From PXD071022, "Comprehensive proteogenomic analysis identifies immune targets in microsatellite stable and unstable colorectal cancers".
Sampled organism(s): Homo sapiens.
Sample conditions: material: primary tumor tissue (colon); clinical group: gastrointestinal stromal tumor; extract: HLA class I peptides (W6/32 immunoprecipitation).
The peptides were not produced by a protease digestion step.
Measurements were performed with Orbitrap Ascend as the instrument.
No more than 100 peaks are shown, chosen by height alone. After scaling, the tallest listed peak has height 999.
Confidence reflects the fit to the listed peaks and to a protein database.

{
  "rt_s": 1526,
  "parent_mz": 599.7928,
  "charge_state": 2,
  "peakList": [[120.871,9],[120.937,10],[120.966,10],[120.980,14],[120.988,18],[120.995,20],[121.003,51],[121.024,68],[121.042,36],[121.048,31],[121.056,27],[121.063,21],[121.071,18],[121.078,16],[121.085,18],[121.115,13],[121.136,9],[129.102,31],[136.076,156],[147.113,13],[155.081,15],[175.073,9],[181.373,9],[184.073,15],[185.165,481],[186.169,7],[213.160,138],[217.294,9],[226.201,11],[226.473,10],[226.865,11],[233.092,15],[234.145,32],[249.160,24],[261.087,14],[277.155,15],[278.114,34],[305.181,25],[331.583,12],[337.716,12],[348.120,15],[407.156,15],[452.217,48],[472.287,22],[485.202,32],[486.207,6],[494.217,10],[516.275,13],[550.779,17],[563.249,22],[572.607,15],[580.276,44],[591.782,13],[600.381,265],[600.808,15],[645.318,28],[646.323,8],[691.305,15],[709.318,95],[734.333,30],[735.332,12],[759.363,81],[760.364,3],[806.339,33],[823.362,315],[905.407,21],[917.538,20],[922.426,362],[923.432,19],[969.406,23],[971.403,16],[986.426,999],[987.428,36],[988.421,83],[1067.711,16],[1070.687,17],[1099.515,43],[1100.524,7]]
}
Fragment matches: y1 +K at 147.113; y2 +S at 234.145; y3 +A at 305.181; y4 +M[+15.9949] at 452.217; y5 +Q at 580.276; y6 +E at 709.318; y7 +N at 823.362; y8 +Y at 986.426; y9 +I at 1099.515; b2 +VI at 213.160; y1-H2O at 129.102; y5-CH4SO at 516.275; y5-NH3 at 563.249; y6-CH4SO at 645.318; y6-H2O at 691.305; y7-CH4SO at 759.363; y7-NH3 at 806.339; y8-CH4SO at 922.426; y8-NH3 at 969.406; y8-NH3++ at 485.202; a2 at 185.165; int IY-CO at 249.160; int IY at 277.155; int YN at 278.114; int YNE at 407.156; immonium Y at 136.076; a2 iso1 at 186.169; y6-CH4SO iso1 at 646.323; y7-CH4SO iso1 at 760.364; y8-CH4SO iso1 at 923.432; y8 iso1 at 987.428; y9 iso1 at 1100.524
Best candidate: VIYNEQM[+15.9949]ASK (0.99)
PTMs: oxidation on M7
Chemical formula: C51H83N13O18S
Explained intensity: 74%
Cleavages seen: 9 of 9
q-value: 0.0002
Source protein: Thiol S-methyltransferase TMT1A (TMT1A, Q9H8H3)